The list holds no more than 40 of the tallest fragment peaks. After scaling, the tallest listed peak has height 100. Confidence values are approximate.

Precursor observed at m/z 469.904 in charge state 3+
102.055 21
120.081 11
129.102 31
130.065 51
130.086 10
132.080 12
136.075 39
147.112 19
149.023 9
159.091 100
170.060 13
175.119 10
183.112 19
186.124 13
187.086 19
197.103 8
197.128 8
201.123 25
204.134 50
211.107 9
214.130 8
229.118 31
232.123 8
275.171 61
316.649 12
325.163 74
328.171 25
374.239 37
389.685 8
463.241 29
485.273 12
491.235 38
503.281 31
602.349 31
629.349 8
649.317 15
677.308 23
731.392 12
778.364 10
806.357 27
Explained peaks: 147.11 y_1, 204.13 y_2, 275.17 y_3, 374.24 y_4, 503.28 y_5, 602.35 y_6, 731.39 y_7, 214.13 b_2, 328.17 b_3, 491.24 b_4, 677.31 b_5, 806.36 b_6, 129.10 y_1-H2O, 130.09 y_1-NH3, 186.12 y_2-H2O, 485.27 y_5-H2O, 197.10 b_2-NH3, 463.24 a_4, 649.32 a_5, 778.36 a_6, 201.12 internal EV-CO, 211.11 internal EV-H2O, 229.12 internal EV, 102.06 immonium E, 136.08 immonium Y, 159.09 immonium W
ID: GRNYWEVEVAGK (0.99)
Modifications: none | Formula: C63H94N18O19 | Explained intensity: 73% | Bonds covered: 10 of 11 | Source protein: Leucine-rich repeat-containing protein DDB_G0290503 isoform X1 (LOC106569441, A0ABM3CUI0) | Position in protein: 2192-2203 | Protein's organism: Salmo salar | Neutral mass: 1406.690 Da

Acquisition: Species of origin: Salmo salar. Sample conditions: material: blood serum. Proteins were subjected to digestion with trypsin. Data were collected with HCD fragmentation on Q Exactive.